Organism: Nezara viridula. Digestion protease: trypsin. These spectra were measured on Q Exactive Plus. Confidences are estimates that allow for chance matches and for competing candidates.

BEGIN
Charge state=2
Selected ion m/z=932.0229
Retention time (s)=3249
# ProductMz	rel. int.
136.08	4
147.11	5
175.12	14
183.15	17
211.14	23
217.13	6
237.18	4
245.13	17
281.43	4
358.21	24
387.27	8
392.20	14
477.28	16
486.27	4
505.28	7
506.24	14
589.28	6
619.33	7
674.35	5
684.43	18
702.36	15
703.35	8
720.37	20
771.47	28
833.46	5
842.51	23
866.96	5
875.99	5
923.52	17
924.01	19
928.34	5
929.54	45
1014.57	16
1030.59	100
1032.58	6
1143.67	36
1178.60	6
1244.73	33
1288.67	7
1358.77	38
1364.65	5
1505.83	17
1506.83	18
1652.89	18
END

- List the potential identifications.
  LPFFNTITSASPTVLVR (confidence 0.99)

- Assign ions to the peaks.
  y1 +R 175.12 | y3 +LV 387.27 | y6 +PTV 684.43 | y7 +S 771.47 | y8 +A 842.51 | y9 +S 929.54 | y10 +T 1030.59 | y11 +I 1143.67 | y12 +T 1244.73 | y13 +N 1358.77 | y14 +F 1505.83 | y15 +F 1652.89 | b2 +LP 211.14 | b3 +F 358.21 | b4 +F 505.28 | b5 +N 619.33 | b6 +T 720.37 | b7 +I 833.46 | y16-NH3(2+) 866.96 | b6-H2O 702.36 | b6-NH3 703.35 | a2 183.15 | a4 477.28 | prec-NH3(2+) 923.52 | PF-CO internal 217.13 | PF internal 245.13 | PFF internal 392.20 | PFFN internal 506.24 | y14 13C 1506.83

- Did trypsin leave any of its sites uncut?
  The peptide contains none.